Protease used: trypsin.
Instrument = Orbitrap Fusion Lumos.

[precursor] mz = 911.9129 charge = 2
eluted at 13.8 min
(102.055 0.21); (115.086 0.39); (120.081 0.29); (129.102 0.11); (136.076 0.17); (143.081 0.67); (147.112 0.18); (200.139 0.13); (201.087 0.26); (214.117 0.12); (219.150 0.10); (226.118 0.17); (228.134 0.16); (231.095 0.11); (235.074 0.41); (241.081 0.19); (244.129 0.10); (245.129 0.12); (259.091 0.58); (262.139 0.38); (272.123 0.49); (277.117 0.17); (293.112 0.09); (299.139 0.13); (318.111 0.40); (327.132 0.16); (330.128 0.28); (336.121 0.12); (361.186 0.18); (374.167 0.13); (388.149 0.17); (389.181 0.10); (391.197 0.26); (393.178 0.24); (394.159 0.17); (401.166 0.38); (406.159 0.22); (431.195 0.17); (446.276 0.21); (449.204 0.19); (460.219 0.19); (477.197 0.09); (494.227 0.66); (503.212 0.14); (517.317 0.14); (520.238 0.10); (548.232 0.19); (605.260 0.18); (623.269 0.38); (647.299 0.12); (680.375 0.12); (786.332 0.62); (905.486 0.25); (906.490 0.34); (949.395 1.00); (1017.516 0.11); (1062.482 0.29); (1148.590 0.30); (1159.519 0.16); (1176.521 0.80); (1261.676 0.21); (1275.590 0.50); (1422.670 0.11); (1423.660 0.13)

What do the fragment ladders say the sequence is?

The precursor is at m/z 911.9129, its charge is 2+, and its neutral mass is 1821.811 Da.

y-ion series, C-terminus onward, starting at 19.018 (water plus a proton):
y1 147.112: +128.094 = K
y2 262.139: +115.027 = D
y3 393.178: +131.039 = M
y4 494.227: +101.049 = T
y5 623.269: +129.042 = E
y6 786.332: +163.063 = Y
y7 949.395: +163.063 = Y
y8 1062.482: +113.087 = L/I
y9 1176.521: +114.039 = N
y10 1275.590: +99.069 = V
y11 1422.670: +147.080 = F
Step from the final y ion to the whole peptide (MH+): 400.15 = unidentified residues

The b series goes from the N-terminus, and its starting value is a proton (1.007):
b2 143.081: +142.074 = a gap consistent with A + A
b3 272.123: +129.042 = E
b4 401.166: +129.043 = E
b5 548.232: +147.066 = F
b6 647.299: +99.067 = V

Together the steps give [142.074]EEFVNLYYETMDK, with each open stretch written as its mass. Any L could be I.

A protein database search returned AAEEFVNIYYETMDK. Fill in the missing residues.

The gap of 142.074 is AA, calculated 142.074.
Peptide mass: 1821.813 Da (calculated).

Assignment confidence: 0.99
Labelled peaks: y7 (949.40), y9 (1176.52), b2 (143.08), y4 (494.23), y6 (786.33), internal EE (259.09), y10 (1275.59), b3 (272.12), a2 (115.09), y2 (262.14), y5 (623.27), b4 (401.17), imm F (120.08), y8 (1062.48), internal AEE (330.13), internal AE (201.09), internal NIY (391.20), y3 (393.18), internal EEF (406.16), imm E (102.06), b5 (548.23), internal EE-H2O (241.08), y5-H2O (605.26), y1 (147.11), internal FVN (361.19), internal EEF-H2O (388.15), internal EF (277.12), internal YET (394.16), imm Y (136.08), internal YY (327.13), internal NI (228.13), internal NI-CO (200.14), internal YY-CO (299.14), b6 (647.30), internal VN (214.12), internal ET (231.10), y1-H2O (129.10), y11 (1422.67), a3 (244.13), a5 (520.24), y4-NH3 (477.20), internal YE (293.11)